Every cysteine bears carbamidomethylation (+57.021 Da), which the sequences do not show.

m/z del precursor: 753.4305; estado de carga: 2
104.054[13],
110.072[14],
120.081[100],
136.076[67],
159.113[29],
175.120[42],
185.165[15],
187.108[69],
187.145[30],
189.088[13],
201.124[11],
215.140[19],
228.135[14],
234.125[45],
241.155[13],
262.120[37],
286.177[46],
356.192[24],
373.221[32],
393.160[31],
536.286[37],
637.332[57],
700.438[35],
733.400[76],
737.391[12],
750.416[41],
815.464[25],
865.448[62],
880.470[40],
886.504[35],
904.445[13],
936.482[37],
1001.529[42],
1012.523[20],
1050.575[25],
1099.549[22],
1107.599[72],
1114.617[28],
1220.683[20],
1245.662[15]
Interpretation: SVVIGGLFPGIQYR, probability 99%
Molecular formula: C71H112N18O18 | Calculated monoisotopic mass: 1504.8402 Da | Share of listed intensity explained: 44% | Bonds covered: 7 of 13 | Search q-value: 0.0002
Labelled peaks:
104.054[13] <?>,
110.072[14] <?>,
120.081[100] <imm(F)>,
136.076[67] <imm(Y)>,
159.113[29] <a2>,
175.120[42] <y1>,
185.165[15] <?>,
187.108[69] <b2>,
187.145[30] <?>,
189.088[13] <?>,
201.124[11] <?>,
215.140[19] <?>,
228.135[14] <internal IGG>,
234.125[45] <?>,
241.155[13] <?>,
262.120[37] <?>,
286.177[46] <b3>,
356.192[24] <?>,
373.221[32] <?>,
393.160[31] <?>,
536.286[37] <?>,
637.332[57] <?>,
700.438[35] <?>,
733.400[76] <y6>,
737.391[12] <?>,
750.416[41] <?>,
815.464[25] <?>,
865.448[62] <?>,
880.470[40] <y7>,
886.504[35] <?>,
904.445[13] <?>,
936.482[37] <?>,
1001.529[42] <?>,
1012.523[20] <?>,
1050.575[25] <y9>,
1099.549[22] <?>,
1107.599[72] <y10>,
1114.617[28] <?>,
1220.683[20] <y11>,
1245.662[15] <?>
Probable co-eluting peptide: TSLGQHLQFFYADLTYPTR (3+, m/z 753.38): b2 189.09, y3 373.22, y4 536.29, y5 637.33, b7 737.39, y6 750.42, y7 865.45, y8 936.48, b9 1012.52, y9 1099.55

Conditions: Species listed for the study: Mus musculus and Rattus norvegicus. The peptides result from digestion with trypsin. The experiment used HCD for fragmentation.